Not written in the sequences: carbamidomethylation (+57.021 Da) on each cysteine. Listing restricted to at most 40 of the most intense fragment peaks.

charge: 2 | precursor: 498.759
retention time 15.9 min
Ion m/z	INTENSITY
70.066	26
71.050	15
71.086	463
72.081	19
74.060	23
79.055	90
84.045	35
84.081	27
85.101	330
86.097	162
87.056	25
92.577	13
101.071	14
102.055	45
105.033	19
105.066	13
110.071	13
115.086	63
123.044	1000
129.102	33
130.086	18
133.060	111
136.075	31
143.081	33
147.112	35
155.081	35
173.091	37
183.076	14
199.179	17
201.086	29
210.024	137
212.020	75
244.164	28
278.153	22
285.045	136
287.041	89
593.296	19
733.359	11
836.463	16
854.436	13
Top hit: no reliable match
Measured neutral mass: 995.503 Da

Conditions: Material from Homo sapiens was analysed. The sample: material: brain-derived extracellular vesicles (prefrontal cortex, post-mortem); clinical group: Alzheimer's disease; extract: enriched-small extracellular vesicles; brain dissociation enzyme: collagenase. The protease here was trypsin. MS2 spectra: HCD, acquired on Q Exactive.